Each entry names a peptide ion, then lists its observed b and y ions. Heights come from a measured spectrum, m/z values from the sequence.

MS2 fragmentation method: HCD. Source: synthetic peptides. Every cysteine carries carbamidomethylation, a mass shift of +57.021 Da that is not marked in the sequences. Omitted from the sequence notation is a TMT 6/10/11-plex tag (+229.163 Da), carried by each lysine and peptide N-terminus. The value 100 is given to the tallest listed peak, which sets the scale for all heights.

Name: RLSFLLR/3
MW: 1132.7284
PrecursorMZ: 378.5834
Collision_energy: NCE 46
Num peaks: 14
175.119 100 y1
193.639 22 b1++
250.181 5 b2++
288.203 26 y2
293.697 18 b3++
367.232 6 b4++
386.271 7 b1
401.287 22 y3
499.355 3 b2
548.355 12 y4
586.387 6 b3
635.388 10 y5
733.456 3 b4
748.472 6 y6

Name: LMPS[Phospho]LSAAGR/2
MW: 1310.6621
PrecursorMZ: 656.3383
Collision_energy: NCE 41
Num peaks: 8
175.119 64 y1
232.140 8 y2
303.178 6 y3
343.254 100 b1
374.215 8 y4
461.247 9 y5
474.295 54 b2
574.331 6 y6

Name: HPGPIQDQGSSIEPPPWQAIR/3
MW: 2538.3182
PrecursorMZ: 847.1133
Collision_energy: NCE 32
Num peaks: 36
175.119 7 y1
261.155 3 b3++
288.203 1 y2
359.240 4 y3
366.224 11 b5++
367.229 68 b1
385.719 8 y6++
430.253 11 b6++
434.245 33 y7++
464.282 1 b2
482.772 43 y8++
487.299 4 y4
487.766 21 b7++
521.303 16 b3
551.796 19 b8++
580.307 16 b9++
623.823 15 b10++
667.339 17 b11++
673.378 4 y5
723.881 3 b12++
731.440 16 b5
770.431 20 y6
788.402 13 b13++
836.928 1 b14++
859.499 8 b6
867.484 23 y7
964.536 100 y8
974.526 9 b7
1093.579 19 y9
1102.584 3 b8
1159.606 3 b9
1206.663 5 y10
1293.695 4 y11
1380.727 1 y12
1437.749 3 y13
1575.797 3 b13

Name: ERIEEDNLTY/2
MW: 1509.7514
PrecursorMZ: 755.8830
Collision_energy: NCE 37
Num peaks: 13
182.081 15 y1
283.129 12 y2
359.213 3 b1
443.745 9 b5++
501.259 100 b6++
515.314 4 b2
558.280 67 b7++
614.822 13 b8++
665.346 5 b9++
886.483 6 b5
1001.510 35 b6
1115.553 40 b7
1228.637 3 b8

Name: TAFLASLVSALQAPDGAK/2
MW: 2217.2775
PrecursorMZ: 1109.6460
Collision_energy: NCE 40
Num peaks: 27
331.218 28 b1
376.276 42 y1
402.255 51 b2
447.313 10 y2
504.334 100 y3
549.323 79 b3
550.319 10 y9++
619.361 7 y4
662.407 62 b4
716.414 90 y5
733.445 54 b5
787.451 36 y6
820.477 62 b6
933.561 30 b7
1028.594 12 y8
1032.629 33 b8
1099.631 7 y9
1119.661 19 b9
1186.663 15 y10
1190.698 6 b10
1285.731 7 y11
1303.782 10 b11
1398.815 2 y12
1431.841 6 b12
1485.847 5 y13
1502.878 3 b13
1556.885 3 y14

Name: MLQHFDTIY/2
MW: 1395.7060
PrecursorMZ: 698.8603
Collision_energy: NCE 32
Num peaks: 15
182.081 2 y1
295.165 2 y2
361.211 5 b1
370.210 43 b4++
443.744 17 b5++
474.295 10 b2
501.257 100 b6++
551.781 47 b7++
602.353 62 b3
608.323 5 b8++
739.412 32 b4
795.367 1 y6
886.481 5 b5
1001.508 7 b6
1102.555 2 b7

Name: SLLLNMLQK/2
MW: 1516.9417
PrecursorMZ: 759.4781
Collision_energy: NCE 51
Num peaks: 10
317.202 100 b1
376.276 15 y1
430.286 75 b2
504.334 8 y2
543.370 49 b3
617.418 3 y3
656.454 18 b4
748.459 1 y4
770.497 16 b5
901.538 1 b6

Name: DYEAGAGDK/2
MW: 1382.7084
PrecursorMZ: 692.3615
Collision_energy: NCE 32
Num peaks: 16
345.197 60 b1
376.276 100 y1
491.303 8 y2
508.260 18 b2
548.324 19 y3
619.361 10 y4
637.303 53 b3
676.383 35 y5
708.340 27 b4
747.420 48 y6
765.362 13 b5
836.399 17 b6
876.462 21 y7
893.420 9 b7
1008.447 78 b8
1039.526 43 y8

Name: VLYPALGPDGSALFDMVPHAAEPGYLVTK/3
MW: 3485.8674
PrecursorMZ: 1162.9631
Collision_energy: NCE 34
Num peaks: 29
329.239 24 b1
376.276 17 y1
442.323 38 b2
477.323 24 y2
576.392 15 y3
605.386 74 b3
689.476 10 y4
707.898 7 y11++
756.425 59 y12++
773.476 33 b5
871.479 6 y14++
886.560 55 b6
943.581 26 b7
1006.613 100 y7
1105.579 6 b19++
1135.656 16 y8
1155.661 17 b9
1176.617 8 b21++
1206.693 26 y9
1241.138 12 b22++
1277.730 22 y10
1299.715 7 b11
1370.752 9 b12
1414.789 10 y11
1441.752 11 y26++
1483.836 6 b13
1511.842 50 y12
1745.931 5 b15
1876.972 5 b16

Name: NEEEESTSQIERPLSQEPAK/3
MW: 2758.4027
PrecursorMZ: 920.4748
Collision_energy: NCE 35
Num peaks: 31
272.686 4 y3++
344.213 24 b1
376.276 75 y1
447.313 13 y2
473.256 32 b2
544.366 100 y3
549.821 4 y8++
602.298 24 b3
627.872 28 y9++
673.408 13 y4
692.393 6 y10++
731.341 25 b4
801.467 9 y5
831.394 21 b12++
856.481 18 y13++
860.383 32 b5
936.463 8 b14++
947.416 15 b6
950.521 17 y15++
1001.583 5 y7
1015.042 9 y16++
1048.463 12 b7
1079.563 16 y17++
1098.636 47 y8
1108.529 31 b17++
1144.084 17 y18++
1192.574 6 b19++
1208.606 12 y19++
1263.554 18 b9
1376.638 12 b10
1505.680 15 b11

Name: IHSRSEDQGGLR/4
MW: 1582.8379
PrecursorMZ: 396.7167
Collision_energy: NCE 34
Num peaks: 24
144.605 4 y2++
173.116 5 y3++
175.119 98 y1
201.627 2 y4++
240.660 15 b2++
241.820 6 b4+++
270.831 4 b5+++
284.176 3 b3++
288.203 33 y2
313.845 7 b6+++
343.254 49 b1
345.224 54 y3
352.187 26 b7+++
362.227 10 b4++
402.246 78 y4
405.743 4 b5++
470.264 25 b6++
480.313 11 b2
527.778 100 b7++
530.305 7 y5
552.773 5 y10++
591.807 2 b8++
645.331 2 y6
861.406 2 y8